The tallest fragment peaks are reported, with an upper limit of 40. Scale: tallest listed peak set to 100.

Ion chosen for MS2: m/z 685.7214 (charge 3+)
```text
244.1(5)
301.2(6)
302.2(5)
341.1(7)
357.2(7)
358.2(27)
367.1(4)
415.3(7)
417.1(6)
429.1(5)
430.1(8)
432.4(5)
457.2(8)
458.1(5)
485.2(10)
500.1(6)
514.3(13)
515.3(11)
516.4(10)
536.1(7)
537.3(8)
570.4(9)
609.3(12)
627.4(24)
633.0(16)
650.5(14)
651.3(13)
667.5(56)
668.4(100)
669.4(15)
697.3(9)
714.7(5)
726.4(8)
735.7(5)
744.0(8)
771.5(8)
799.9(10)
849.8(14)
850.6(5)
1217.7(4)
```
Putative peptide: [+57.0215]-SENPVLSTIAFLVGLVNPK (prob. 0.25) / SE[+57.0215]NPVLSTIAFLVGLVNPK (prob. 0.10) / something else (prob. 0.65)
The fragments leave the site open.
Precursor neutral mass: 2054.142 Da
Ions assigned (best match):
244.1,y2 +PK
358.2,y3 +N
570.4,y5 +LV
627.4,y6 +G
726.4,y7 +V
485.2,b4
697.3,b6 +VL
609.3,b11^2
799.9,b15^2
849.8,b16^2 +V

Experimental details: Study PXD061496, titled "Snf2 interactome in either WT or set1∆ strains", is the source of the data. Species of origin: Saccharomyces cerevisiae. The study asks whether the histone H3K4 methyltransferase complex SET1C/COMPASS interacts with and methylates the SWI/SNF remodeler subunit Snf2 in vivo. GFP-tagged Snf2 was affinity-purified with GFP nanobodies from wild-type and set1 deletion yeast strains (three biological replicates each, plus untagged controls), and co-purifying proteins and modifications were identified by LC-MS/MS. Sample conditions: material: Snf2-GFP affinity purification; extract: GFP nanobody pull-down, in-gel trypsin digest. The protease used was trypsin. Instrument: Orbitrap Fusion. Low-resolution MS/MS; allow 0.5 m/z on fragment masses.